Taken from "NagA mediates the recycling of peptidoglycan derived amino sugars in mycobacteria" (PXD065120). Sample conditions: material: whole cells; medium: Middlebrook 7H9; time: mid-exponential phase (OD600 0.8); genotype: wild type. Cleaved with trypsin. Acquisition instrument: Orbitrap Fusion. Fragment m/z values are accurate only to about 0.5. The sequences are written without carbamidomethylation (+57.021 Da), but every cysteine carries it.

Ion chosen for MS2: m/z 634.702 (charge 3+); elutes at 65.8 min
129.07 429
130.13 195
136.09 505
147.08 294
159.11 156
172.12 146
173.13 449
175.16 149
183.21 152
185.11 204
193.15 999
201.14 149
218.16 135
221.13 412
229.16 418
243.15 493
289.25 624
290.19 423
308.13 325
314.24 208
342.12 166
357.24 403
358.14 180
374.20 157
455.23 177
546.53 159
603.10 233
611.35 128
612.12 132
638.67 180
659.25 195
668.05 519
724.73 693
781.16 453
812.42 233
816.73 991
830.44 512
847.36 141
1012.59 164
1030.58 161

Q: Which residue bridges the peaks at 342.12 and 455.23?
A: The gap amounts to 113.11; the matching residue is leucine or isoleucine (L/I) at residue mass 113.08.

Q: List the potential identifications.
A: GGGVALLLSNIREHGAPIK (confident, 99%)

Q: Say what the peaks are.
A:
y1-H2O: 129.07
y1: 147.08
b3: 172.12
a5: 314.24
b5: 342.12
y3: 357.24
b6: 455.23
y11^2: 611.35
y12^2: 668.05
y13^2: 724.73
y14^2: 781.16
y15^2: 816.73